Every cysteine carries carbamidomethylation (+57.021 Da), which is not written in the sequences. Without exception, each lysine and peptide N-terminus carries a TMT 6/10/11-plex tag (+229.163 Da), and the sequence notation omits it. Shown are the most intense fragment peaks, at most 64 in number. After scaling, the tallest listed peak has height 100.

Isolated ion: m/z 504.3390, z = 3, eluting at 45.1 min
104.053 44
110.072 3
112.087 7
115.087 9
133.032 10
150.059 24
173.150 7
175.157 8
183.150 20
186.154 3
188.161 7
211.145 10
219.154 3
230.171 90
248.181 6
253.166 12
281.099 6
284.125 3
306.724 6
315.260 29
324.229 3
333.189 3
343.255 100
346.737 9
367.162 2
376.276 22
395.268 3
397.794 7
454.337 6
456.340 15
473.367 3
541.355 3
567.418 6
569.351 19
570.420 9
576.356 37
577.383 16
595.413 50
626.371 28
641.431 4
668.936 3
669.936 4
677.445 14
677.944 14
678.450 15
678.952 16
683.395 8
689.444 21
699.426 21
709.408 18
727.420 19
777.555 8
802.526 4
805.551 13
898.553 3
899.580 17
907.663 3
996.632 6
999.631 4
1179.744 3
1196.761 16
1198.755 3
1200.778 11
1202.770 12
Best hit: LLRPIIAEK
Match probability: 0.99
Modifications: only the fixed ones; Error: -4.0 ppm; From protein: Serotransferrin (tfa, B8JL43); Position in protein: 87-95; Species: Danio rerio; Specificity: one end was not made by the enzyme
Annotation: y1+ 376.276, y2++ 253.166, y3+ 576.356, y4+ 689.444, y5+ 802.526, y6+ 899.580, b1+ 343.255, b2+ 456.340, b3++ 306.724, b3-NH3+ 595.413, b4-NH3++ 346.737, b5-NH3+ 805.551, a1+ 315.260, PII internal 324.229, PIIA internal 395.268, imm(R-NH3) 112.087, cleaved tag 230.171

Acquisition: Sample source (organism): Danio rerio. Sample details: material: liver; time: 21 days exposure. The digesting enzyme was trypsin. Tandem mass spectra were obtained on Q Exactive.